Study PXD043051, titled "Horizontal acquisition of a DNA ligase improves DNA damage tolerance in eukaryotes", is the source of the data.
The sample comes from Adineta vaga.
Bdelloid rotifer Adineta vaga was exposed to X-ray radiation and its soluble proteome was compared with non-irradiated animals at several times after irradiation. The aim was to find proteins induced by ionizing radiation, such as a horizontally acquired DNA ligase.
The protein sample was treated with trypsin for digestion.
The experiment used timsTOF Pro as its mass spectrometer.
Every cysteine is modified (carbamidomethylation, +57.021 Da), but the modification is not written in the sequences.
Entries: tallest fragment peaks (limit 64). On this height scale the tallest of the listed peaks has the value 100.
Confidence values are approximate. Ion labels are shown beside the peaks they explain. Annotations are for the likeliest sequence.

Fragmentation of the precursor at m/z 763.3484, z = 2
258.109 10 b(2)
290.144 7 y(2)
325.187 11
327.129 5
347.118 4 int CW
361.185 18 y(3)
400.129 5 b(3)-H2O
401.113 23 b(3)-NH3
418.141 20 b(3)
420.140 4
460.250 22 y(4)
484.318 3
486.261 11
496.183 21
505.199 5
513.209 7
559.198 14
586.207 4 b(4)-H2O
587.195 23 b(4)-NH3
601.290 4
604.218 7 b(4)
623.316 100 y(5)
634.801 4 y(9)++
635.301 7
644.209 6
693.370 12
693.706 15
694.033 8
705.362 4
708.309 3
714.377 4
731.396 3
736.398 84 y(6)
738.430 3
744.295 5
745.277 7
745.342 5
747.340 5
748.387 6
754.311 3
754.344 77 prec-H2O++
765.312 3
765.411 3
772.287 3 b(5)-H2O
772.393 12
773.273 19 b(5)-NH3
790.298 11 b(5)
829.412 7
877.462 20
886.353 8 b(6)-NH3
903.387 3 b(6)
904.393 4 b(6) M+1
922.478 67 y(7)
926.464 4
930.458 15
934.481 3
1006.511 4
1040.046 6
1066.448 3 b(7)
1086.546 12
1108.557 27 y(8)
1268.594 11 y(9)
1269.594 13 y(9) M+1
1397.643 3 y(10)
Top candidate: QECWWLYVADR [confident]
Modified residues: only the fixed ones
Calculated mass: 1524.6820 Da
Error: +0.2 ppm
Matched intensity: 68%
Bonds covered: 9 of 10
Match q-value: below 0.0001
Observed mass: 1524.682 Da
Order not shown by the fragments: D10-R11
Probable co-eluting peptide: ILTIGVTDLDPDVR [z=2] - 714.377 [y(6)], 829.412 [y(7)], 930.458 [y(8)], 1086.546 [y(10)]